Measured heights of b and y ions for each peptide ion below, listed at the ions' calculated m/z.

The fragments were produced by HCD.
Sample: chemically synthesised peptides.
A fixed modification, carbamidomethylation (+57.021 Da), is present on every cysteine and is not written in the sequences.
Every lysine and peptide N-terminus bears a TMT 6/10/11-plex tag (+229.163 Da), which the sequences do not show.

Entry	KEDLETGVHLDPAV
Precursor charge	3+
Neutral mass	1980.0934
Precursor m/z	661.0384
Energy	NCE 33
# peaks
189.123/5 [y2], 286.176/61 [y3], 358.739/4 [b2 2+]
401.203/11 [y4], 416.252/27 [b3 2+], 472.794/2 [b4 2+]
537.316/11 [b5 2+], 587.428/2 [b1], 587.840/7 [b6 2+]
616.350/61 [b7 2+], 651.346/4 [y6], 665.885/100 [b8 2+]
734.414/36 [b9 2+], 790.956/5 [b10 2+], 831.498/5 [b3]
848.470/48 [b11 2+], 1073.624/2 [b5], 1231.693/4 [b7]
1330.762/7 [b8]

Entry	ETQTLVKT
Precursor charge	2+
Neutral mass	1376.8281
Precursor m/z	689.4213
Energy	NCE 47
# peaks
359.213/92 [b1], 460.260/51 [b2], 576.392/24 [y3]
588.319/89 [b3], 629.892/3 [b7 2+], 689.367/100 [b4]
689.476/10 [y4], 790.524/9 [y5], 802.451/49 [b5]
901.519/15 [b6], 918.582/7 [y6], 1019.630/3 [y7]

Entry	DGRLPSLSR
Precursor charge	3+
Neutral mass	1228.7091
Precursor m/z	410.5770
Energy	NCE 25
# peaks
175.119/13 [y1], 262.151/4 [y2], 279.664/37 [b3 2+]
280.164/28 [y5 2+], 336.206/9 [b4 2+], 336.706/4 [y6 2+]
345.197/41 [b1], 375.235/4 [y3], 402.219/2 [b2]
428.248/7 [b6 2+], 443.267/100 [y8 2+], 462.267/11 [y4]
484.790/13 [b7 2+], 528.306/19 [b8 2+], 559.320/35 [y5]
672.404/11 [y6]

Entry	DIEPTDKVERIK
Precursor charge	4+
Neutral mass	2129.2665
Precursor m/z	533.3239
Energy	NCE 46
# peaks
323.234/21 [y3 2+], 345.197/99 [b1], 376.276/100 [y1]
387.755/5 [y4 2+], 410.948/51 [y6 3+], 437.290/12 [y5 2+]
449.290/3 [y7 3+], 458.281/88 [b2], 489.360/48 [y2]
515.324/32 [y9 3+], 558.338/9 [y10 3+], 587.324/99 [b3]
596.033/7 [y11 3+], 615.919/6 [y6 2+], 629.358/14 [b7 2+]
645.461/5 [y3], 678.892/5 [b8 2+], 684.377/3 [b4]
723.956/4 [y8 2+], 743.414/7 [b9 2+], 772.482/16 [y9 2+]
774.503/3 [y4], 785.424/6 [b5], 837.004/4 [y10 2+]
900.451/22 [b6]

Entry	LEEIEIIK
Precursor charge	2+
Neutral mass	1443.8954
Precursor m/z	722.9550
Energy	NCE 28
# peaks
343.254/68 [b1], 376.276/100 [y1], 472.297/52 [b2]
489.360/46 [y2], 601.339/65 [b3], 602.444/39 [y3]
714.424/77 [b4], 731.486/57 [y4], 843.466/54 [b5]
844.570/40 [y5], 956.550/41 [b6], 973.613/29 [y6]
1069.634/29 [b7], 1102.656/35 [y7]

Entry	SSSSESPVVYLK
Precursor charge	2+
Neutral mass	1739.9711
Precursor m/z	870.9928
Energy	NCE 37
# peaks
317.202/36 [b1], 376.276/100 [y1], 404.234/25 [b2]
489.360/64 [y2], 491.266/27 [b3], 578.298/30 [b4]
652.423/87 [y3], 707.341/85 [b5], 751.492/42 [y4]
794.373/96 [b6], 850.560/6 [y5], 891.426/11 [b7]
947.613/43 [y6], 990.494/73 [b8], 1034.645/20 [y7]
1089.562/52 [b9], 1163.687/4 [y8], 1250.719/5 [y9]
1252.626/21 [b10], 1337.751/5 [y10], 1365.710/8 [b11]
1424.783/5 [y11]

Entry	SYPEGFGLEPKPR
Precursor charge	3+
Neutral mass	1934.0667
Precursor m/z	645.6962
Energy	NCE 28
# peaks
175.119/4 [y1], 272.172/7 [y2], 317.202/13 [b1]
363.745/100 [y4 2+], 428.266/6 [y5 2+], 480.266/21 [b2]
484.808/4 [y6 2+], 513.319/8 [y7 2+], 586.853/5 [y8 2+]
615.364/54 [y9 2+], 706.361/25 [b4], 726.482/28 [y4]
728.411/40 [y11 2+], 763.382/11 [b5], 809.943/14 [y12 2+]
832.458/17 [b11 2+], 910.451/5 [b6], 967.472/21 [b7]
1209.599/20 [b9]

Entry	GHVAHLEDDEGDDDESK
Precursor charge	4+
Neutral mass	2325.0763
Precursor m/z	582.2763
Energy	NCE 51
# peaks
212.629/4 [b2 2+], 232.158/3 [y2 2+], 262.163/8 [b3 2+]
287.192/17 [b1], 297.682/7 [b4 2+], 366.211/39 [b5 2+]
376.276/58 [y1], 422.753/6 [b6 2+], 424.251/84 [b2]
463.308/76 [y2], 487.274/5 [b7 2+], 523.319/71 [b3]
544.788/6 [b8 2+], 592.350/11 [y3], 594.356/100 [b4]
602.301/8 [b9 2+], 707.377/3 [y4], 731.415/9 [b5]

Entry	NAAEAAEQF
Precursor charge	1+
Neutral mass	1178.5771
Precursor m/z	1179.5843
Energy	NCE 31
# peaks
344.213/27 [b1], 415.250/34 [b2], 486.287/37 [b3]
615.330/100 [b4], 686.367/91 [b5], 757.404/70 [b6]
886.447/86 [b7], 1014.505/45 [b8]

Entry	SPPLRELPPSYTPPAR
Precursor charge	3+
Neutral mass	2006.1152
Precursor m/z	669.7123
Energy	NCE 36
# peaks
175.119/77 [y1], 220.634/2 [y4 2+], 246.156/3 [y2]
317.202/52 [b1], 343.209/4 [y3], 390.750/31 [b5 2+]
414.255/3 [b2], 440.262/30 [y4], 444.732/14 [y8 2+]
455.271/37 [b6 2+], 493.259/59 [y9 2+], 511.308/2 [b3]
511.813/43 [b7 2+], 541.309/10 [y5], 560.340/14 [b8 2+]
608.866/4 [b9 2+], 624.392/16 [b4], 652.382/33 [b10 2+]
692.373/7 [y12 2+], 704.373/10 [y6], 733.914/34 [b11 2+]
784.438/57 [b12 2+], 791.405/14 [y7], 797.441/11 [y14 2+]
845.967/80 [y15 2+], 881.490/8 [b14 2+], 888.457/51 [y8]
909.536/7 [b6], 917.009/29 [b15 2+], 985.510/100 [y9]
1022.620/8 [b7], 1098.594/19 [y10], 1227.637/14 [y11]
1567.868/4 [b12]

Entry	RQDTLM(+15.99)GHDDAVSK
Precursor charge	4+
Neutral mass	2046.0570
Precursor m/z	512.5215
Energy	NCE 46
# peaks
193.639/5 [b1 2+], 257.669/3 [b2 2+], 315.182/66 [b3 2+]
365.706/18 [b4 2+], 376.276/28 [y1], 386.271/4 [b1]
395.540/2 [b8 3+], 422.248/19 [b5 2+], 433.882/7 [b9 3+]
463.308/100 [y2], 472.224/8 [b10 3+], 495.766/10 [b6 2+]
514.330/1 [b2], 524.276/8 [b7 2+], 562.376/22 [y3]
592.806/1 [b8 2+], 629.357/8 [b3], 633.413/10 [y4]
650.319/1 [b9 2+], 707.833/3 [b10 2+], 730.405/5 [b4]
748.440/6 [y5], 843.489/4 [b5], 863.467/4 [y6]

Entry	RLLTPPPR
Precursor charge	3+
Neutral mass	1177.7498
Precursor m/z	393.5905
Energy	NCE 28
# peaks
175.119/39 [y1], 185.116/1 [y3 2+], 193.639/25 [b1 2+]
233.642/35 [y4 2+], 250.181/10 [b2 2+], 272.172/11 [y2]
284.166/2 [y5 2+], 306.723/10 [b3 2+], 357.247/100 [b4 2+]
369.224/48 [y3], 386.271/4 [b1], 405.774/13 [b5 2+]
454.300/16 [b6 2+], 466.277/98 [y4], 499.355/2 [b2]
502.826/5 [b7 2+], 567.325/17 [y5], 612.439/3 [b3]
680.409/5 [y6], 713.487/3 [b4], 793.493/5 [y7]

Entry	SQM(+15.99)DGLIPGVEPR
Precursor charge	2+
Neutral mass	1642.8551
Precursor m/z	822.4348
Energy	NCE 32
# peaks
175.119/9 [y1], 272.172/100 [y2], 317.202/17 [b1]
445.261/13 [b2], 654.357/43 [y6], 707.323/17 [b4]
767.441/9 [y7], 877.429/13 [b6], 937.547/57 [y9]
990.513/26 [b7], 1052.573/9 [y10], 1372.698/4 [b11]